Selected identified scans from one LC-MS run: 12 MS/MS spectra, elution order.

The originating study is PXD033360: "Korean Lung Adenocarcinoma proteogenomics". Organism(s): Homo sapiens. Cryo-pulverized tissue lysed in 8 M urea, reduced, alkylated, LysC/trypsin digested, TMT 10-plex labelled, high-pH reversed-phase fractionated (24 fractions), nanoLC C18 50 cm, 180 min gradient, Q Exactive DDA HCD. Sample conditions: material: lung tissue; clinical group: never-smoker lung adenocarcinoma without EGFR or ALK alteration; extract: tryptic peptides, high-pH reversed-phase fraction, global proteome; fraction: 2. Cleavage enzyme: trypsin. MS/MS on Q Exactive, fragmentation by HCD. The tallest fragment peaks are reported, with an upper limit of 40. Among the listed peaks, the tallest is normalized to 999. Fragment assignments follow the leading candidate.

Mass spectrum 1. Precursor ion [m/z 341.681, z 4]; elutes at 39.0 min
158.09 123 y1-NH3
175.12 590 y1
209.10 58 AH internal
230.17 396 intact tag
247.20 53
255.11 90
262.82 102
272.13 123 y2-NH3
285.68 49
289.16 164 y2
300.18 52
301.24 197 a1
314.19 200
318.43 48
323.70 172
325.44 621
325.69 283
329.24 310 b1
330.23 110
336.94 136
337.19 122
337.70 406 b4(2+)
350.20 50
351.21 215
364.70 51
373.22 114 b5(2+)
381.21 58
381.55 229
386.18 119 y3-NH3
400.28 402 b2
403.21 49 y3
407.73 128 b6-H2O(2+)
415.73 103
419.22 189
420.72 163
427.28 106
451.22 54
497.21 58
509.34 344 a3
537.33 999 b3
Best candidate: [TMT6plex]-VAHHASENNR
How sure: 99%
Chemical formula: C53[13C]4H91N20[15N]O18; Cleavages seen: 8 of 9; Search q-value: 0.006; Species: Homo sapiens; Order taken from the database: S6-E7

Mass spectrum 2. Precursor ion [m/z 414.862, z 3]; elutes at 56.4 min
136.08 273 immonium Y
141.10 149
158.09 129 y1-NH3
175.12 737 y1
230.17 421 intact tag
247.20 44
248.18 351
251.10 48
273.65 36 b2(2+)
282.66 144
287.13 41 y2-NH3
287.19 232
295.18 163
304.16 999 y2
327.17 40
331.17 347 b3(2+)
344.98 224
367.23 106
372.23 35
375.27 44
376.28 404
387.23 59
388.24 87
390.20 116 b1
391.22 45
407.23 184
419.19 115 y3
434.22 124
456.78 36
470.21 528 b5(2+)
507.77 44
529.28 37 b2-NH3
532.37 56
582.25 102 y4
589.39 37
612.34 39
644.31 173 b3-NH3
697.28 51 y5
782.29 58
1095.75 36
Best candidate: [TMT6plex]-C[Carbamidomethyl]RDYDER
How sure: 99%
Chemical formula: C47[13C]4H80N15[15N]O18S; Cleavages seen: 6 of 6; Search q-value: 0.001; Species: Homo sapiens; Order taken from the database: none

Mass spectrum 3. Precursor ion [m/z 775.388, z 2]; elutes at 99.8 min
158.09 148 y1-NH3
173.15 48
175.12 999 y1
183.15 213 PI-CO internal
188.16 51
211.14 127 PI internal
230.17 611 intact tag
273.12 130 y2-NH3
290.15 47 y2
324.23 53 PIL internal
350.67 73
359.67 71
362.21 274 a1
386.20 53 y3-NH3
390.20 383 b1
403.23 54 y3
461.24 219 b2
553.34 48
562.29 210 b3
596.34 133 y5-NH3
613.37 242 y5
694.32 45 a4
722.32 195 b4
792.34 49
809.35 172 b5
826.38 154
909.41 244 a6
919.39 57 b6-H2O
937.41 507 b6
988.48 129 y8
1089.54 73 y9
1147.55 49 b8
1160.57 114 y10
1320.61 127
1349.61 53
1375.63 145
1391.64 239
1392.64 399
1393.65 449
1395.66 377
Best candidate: [TMT6plex]-C[Carbamidomethyl]ATC[Carbamidomethyl]SQPILDR
How sure: 99%
Chemical formula: C60[13C]4H109N18[15N]O21S2; Cleavages seen: 9 of 10; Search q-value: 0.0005; Species: Homo sapiens; Order taken from the database: P7-I8

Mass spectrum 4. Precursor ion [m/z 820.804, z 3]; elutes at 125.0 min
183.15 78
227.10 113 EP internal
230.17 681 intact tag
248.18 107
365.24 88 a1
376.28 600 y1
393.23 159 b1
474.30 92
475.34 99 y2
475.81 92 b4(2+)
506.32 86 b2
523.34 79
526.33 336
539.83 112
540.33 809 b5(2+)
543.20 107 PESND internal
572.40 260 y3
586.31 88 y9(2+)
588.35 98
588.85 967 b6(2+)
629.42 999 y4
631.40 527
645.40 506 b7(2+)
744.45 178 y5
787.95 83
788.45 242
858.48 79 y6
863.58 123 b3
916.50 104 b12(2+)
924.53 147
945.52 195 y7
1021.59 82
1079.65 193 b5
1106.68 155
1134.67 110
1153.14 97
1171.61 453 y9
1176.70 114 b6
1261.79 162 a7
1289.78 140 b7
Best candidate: [TMT6plex]-YLK[TMT6plex]SEPIPESNDGPVK[TMT6plex]
How sure: 99%
Chemical formula: C103[13C]12H185N22[15N]3O33; Cleavages seen: 14 of 15; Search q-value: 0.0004; Species: Homo sapiens; Order taken from the database: P8-E9

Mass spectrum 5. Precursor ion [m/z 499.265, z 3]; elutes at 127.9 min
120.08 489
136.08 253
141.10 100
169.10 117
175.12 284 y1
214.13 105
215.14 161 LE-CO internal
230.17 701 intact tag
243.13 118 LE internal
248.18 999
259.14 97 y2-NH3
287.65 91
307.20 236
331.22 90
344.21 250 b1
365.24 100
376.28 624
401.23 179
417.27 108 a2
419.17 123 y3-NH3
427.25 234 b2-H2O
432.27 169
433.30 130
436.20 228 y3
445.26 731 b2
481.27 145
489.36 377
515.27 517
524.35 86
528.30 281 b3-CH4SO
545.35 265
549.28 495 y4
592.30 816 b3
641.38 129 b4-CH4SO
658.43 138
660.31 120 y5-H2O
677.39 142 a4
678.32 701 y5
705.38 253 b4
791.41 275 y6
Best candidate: [TMT6plex]-NTM[Oxidation]ILEIC[Carbamidomethyl]TR
How sure: 99%
Chemical formula: C59[13C]4H111N16[15N]O20S2; Cleavages seen: 8 of 9; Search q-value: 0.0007; Species: Homo sapiens; Order taken from the database: C8-T9

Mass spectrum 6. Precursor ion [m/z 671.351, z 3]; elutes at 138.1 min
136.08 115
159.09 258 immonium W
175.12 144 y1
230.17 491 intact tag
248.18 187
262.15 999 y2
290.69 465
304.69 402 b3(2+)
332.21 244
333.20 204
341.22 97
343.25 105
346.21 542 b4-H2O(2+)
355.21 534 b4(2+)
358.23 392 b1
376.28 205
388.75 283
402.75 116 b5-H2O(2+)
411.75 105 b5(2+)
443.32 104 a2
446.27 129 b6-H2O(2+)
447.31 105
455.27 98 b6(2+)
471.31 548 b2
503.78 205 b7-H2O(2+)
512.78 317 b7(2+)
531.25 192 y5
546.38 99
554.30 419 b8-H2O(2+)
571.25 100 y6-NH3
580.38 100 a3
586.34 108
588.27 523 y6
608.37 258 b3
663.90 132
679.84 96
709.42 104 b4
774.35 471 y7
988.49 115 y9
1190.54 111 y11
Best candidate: [TMT6plex]-QLHTLSDTLWGPGDSR
How sure: 99%
Chemical formula: C85[13C]4H139N24[15N]O28; Cleavages seen: 12 of 15; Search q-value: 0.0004; Species: Homo sapiens; Order taken from the database: T8-L9, P12-D14

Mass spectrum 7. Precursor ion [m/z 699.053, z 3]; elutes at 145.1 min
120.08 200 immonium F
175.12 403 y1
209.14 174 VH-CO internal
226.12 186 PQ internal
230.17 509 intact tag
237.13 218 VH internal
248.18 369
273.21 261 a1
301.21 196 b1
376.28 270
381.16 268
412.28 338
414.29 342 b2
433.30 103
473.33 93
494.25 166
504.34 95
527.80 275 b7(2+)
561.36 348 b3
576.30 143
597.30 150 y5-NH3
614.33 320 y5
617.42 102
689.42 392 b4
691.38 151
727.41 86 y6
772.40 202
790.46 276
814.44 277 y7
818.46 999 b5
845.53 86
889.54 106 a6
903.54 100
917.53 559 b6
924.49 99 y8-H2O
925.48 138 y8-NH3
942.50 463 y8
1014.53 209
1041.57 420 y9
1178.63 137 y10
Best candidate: [TMT6plex]-AIFQEVHVQSLPQVDR
How sure: 99%
Chemical formula: C91[13C]4H152N25[15N]O27; Cleavages seen: 12 of 15; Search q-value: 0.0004; Species: Homo sapiens; Order taken from the database: P12-D15

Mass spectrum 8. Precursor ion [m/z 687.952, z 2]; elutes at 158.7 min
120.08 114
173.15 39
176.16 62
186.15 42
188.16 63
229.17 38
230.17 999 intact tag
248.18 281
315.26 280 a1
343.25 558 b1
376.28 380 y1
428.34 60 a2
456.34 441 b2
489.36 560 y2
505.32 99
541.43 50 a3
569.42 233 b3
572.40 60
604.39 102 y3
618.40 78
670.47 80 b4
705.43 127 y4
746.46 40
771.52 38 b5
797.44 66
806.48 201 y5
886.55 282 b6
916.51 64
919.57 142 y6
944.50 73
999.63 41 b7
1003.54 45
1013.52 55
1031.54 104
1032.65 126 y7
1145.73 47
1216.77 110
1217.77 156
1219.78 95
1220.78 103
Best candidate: [TMT6plex]-LLLTTDLK[TMT6plex]
How sure: 99%
Chemical formula: C58[13C]8H117N11[15N]2O17; Cleavages seen: 7 of 7; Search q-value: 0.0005; Species: Homo sapiens; Order taken from the database: none

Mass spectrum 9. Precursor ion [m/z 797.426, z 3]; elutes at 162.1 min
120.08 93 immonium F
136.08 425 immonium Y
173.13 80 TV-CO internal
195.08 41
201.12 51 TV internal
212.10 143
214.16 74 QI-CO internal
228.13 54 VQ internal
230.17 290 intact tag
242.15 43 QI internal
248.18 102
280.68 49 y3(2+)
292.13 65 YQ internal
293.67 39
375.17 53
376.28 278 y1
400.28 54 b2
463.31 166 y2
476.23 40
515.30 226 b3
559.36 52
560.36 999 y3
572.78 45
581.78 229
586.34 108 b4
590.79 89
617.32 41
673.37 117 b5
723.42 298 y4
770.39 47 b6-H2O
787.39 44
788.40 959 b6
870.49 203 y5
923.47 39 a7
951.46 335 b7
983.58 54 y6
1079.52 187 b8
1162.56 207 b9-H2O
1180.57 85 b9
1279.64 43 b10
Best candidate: [TMT6plex]-GIDASDYQTVQIFYPSK[TMT6plex]
How sure: 99%
Chemical formula: C104[13C]8H170N22[15N]2O33; Cleavages seen: 15 of 16; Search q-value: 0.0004; Species: Homo sapiens; Order taken from the database: G1-I2

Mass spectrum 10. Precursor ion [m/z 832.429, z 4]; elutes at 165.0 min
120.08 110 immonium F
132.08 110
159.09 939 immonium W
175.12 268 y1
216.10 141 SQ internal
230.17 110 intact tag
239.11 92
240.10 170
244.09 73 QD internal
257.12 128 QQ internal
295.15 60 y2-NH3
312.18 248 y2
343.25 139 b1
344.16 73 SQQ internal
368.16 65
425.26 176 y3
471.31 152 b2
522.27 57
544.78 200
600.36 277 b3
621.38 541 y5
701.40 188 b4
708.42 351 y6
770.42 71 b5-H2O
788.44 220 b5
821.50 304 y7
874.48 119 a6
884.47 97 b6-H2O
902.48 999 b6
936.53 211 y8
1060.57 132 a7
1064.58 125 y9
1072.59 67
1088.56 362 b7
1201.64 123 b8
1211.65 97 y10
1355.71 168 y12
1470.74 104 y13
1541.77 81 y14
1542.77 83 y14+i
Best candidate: [TMT6plex]-LQETSNWLLSQQQADGSFQDLSPVIHR
How sure: 99%
Chemical formula: C143[13C]4H229N40[15N]O47; Cleavages seen: 20 of 26; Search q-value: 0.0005; Species: Homo sapiens; Order taken from the database: L9-Q13, G16-S17, P23-V24

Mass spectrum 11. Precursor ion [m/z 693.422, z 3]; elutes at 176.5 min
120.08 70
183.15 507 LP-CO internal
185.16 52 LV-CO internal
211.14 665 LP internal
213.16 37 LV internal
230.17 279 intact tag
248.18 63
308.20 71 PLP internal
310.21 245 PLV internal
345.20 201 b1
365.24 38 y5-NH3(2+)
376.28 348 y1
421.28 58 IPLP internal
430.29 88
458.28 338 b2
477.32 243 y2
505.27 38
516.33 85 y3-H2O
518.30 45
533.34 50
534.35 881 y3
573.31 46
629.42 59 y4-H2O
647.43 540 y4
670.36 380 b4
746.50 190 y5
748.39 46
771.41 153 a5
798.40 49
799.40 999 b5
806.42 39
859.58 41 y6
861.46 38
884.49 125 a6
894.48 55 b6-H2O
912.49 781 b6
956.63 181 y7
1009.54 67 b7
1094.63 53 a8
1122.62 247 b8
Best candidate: [TMT6plex]-DLPDEIPLPLVIGTK[TMT6plex]
How sure: 99%
Chemical formula: C91[13C]8H166N18[15N]2O27; Cleavages seen: 13 of 14; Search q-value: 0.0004; Species: Homo sapiens; Order taken from the database: P3-D4

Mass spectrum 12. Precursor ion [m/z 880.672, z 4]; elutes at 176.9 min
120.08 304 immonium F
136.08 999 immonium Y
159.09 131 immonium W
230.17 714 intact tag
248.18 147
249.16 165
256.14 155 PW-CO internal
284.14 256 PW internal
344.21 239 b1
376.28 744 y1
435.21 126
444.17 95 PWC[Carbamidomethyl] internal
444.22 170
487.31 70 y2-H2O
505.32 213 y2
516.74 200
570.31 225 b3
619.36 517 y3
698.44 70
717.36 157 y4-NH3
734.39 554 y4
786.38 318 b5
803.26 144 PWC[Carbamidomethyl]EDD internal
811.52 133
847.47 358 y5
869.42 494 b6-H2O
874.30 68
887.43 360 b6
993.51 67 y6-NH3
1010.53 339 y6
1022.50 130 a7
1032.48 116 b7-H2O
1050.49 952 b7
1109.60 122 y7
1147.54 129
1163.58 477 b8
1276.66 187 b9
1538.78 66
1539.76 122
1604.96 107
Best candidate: [TMT6plex]-NPETDTYILFNPWC[Carbamidomethyl]EDDAVYLDNEK[TMT6plex]
How sure: 99%
Chemical formula: C152[13C]8H233N33[15N]2O52S; Cleavages seen: 14 of 24; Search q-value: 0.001; Species: Homo sapiens; Order taken from the database: P2-E3, T4-D5, F10-A18